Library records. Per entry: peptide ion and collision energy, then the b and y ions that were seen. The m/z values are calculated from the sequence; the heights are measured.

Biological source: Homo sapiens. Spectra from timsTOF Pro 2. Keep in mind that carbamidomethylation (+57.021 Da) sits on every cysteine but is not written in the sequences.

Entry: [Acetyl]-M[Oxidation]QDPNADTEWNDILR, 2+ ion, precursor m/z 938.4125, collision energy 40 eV
288.203 367 y2
318.112 477 b2
433.139 389 b3
516.314 358 y4
630.357 504 y5
644.234 504 b5
715.272 999 b6
816.436 252 y6
830.299 362 b7
945.479 575 y7
1161.553 420 y9
1232.591 310 y10
1246.468 393 b10
1346.634 283 y11
1443.686 349 y12
1475.538 530 b12
1558.713 279 y13

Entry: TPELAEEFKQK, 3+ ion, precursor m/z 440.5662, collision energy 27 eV
328.150 518 b3
340.192 948 y5^2
403.266 620 y3
440.232 727 y7^2
441.234 341 b4
496.774 419 y8^2
512.271 466 b5
550.335 999 y4
561.295 165 y9^2
679.377 705 y5
808.420 569 y6
879.457 378 y7
992.541 375 y8
1121.584 316 y9

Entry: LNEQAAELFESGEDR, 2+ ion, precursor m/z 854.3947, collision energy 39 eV
476.210 999 y4
563.242 404 y5
627.310 721 b6
692.285 307 y6
756.352 419 b7
839.353 784 y7
869.436 214 b8
952.437 560 y8
1152.517 629 y10
1351.612 288 y12

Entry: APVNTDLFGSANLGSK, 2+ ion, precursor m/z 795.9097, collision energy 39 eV
382.208 778 b4
404.250 362 y4
483.256 521 b5
518.293 318 y5
589.330 367 y6
598.283 477 b6
676.362 358 y7
711.367 557 b7
733.384 964 y8
858.436 999 b8
880.452 469 y9
915.457 500 b9
993.536 521 y10
1002.489 371 b10
1073.526 354 b11
1108.563 243 y11
1209.611 340 y12
1323.654 225 y13
1357.675 164 b14

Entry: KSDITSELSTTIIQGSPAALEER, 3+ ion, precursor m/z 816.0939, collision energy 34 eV
304.162 575 y2
393.211 799 y7^2
433.204 757 y3
444.245 885 b4
529.267 730 y10^2
545.293 566 b5
546.288 570 y4
582.293 675 b11^2
585.809 739 y11^2
617.325 538 y5
638.835 999 b12^2
688.362 821 y6
695.377 401 b13^2
759.406 570 b14^2
761.368 283 b7
785.415 543 y7
787.917 967 b15^2
831.433 721 b16^2
872.447 356 y8
874.452 474 b8
907.978 643 y17^2
929.469 730 y9
951.494 671 y18^2
961.484 584 b9
1057.527 702 y10
1058.560 237 y20^2
1072.060 607 b21^2
1163.579 297 b11
1170.611 438 y11
1276.663 370 b12
1389.747 292 b13

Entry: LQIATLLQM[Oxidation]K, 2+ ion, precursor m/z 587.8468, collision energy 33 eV
242.150 662 b2
355.234 999 b3
535.291 899 y4
648.375 552 y5
749.423 591 y6
820.460 458 y7
933.544 425 y8
1061.602 475 y9

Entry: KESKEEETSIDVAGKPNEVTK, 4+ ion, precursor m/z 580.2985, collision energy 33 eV
248.160 447 y2
258.145 469 b2
345.177 592 b3
347.229 496 y3
366.182 564 b6^2
472.264 635 y9^2
473.272 502 b4
521.798 999 y10^2
524.743 77 b9^2
581.285 398 b10^2
635.854 422 y12^2
638.799 632 b11^2
679.370 284 y13^2
687.367 876 y6
688.333 355 b12^2
723.852 783 b13^2
729.894 577 y14^2
731.357 240 b6
794.415 327 y15^2
815.462 256 y7
860.400 426 b7
872.484 734 y8
923.457 542 y17^2
943.521 592 y9
961.447 460 b8
1042.589 228 y10
1048.479 349 b9
1157.616 225 y11
1161.563 268 b10

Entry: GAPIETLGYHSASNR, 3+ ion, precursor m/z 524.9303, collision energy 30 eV
336.165 945 y6^2
446.207 811 y8^2
447.231 650 y4
502.749 820 y9^2
534.263 578 y5
553.273 582 y10^2
617.794 627 y11^2
671.322 936 y6
674.336 748 y12^2
722.863 833 y13^2
834.385 287 y7
891.407 999 y8
1105.538 519 y10
1234.581 591 y11